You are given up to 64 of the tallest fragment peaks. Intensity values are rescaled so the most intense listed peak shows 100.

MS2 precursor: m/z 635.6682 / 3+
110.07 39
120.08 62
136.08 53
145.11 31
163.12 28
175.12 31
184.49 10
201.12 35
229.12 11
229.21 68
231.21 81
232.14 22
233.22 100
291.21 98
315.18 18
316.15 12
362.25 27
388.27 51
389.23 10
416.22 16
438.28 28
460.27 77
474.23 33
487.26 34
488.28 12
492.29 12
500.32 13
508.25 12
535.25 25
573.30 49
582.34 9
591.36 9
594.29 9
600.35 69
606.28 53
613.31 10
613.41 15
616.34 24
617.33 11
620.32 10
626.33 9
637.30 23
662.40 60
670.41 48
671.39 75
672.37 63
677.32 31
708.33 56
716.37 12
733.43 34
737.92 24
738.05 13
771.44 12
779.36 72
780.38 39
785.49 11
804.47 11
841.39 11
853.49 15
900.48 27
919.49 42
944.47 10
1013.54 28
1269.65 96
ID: (+144.10)-MIAPILDDIAAEFEGR
Confidence: 99%
Close rivals: none
Formula: C82[13C]3H137N20[15N]O26S
Mass error: -0.4 ppm
Matched intensity: 22%
Bonds covered: 10 of 15
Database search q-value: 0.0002
From protein: Thioredoxin (trxA, A0A1D3F2Q0)
Position in protein: 39-54
Organism: Neisseria gonorrhoeae
Measured neutral mass: 1903.983 Da
Stretches of unproven order: M1-I2, P4-I5, L6-D8, F13-E14
Fragment matches: {"120.08": "imm(F)", "145.11": "tag ion", "175.12": "y1", "232.14": "y2", "389.23": "b2", "460.27": "b3", "508.25": "y4", "637.30": "y5", "670.41": "b5", "708.33": "y6", "779.36": "y7", "1013.54": "b8"}

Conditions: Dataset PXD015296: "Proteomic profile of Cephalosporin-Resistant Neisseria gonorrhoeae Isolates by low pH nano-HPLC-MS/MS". The sample under study is from Neisseria gonorrhoeae. Experimental condition: material: cells; medium: GC agar; time: 20 h growth; extract: whole-cell lysate, tryptic peptides; itraq channels: reference strain ATCC 49226 (114) and three cephalosporin-resistant clinical isolates (115, 116, 117). Peptides were produced with trypsin as the protease. Spectrometer: Q Exactive.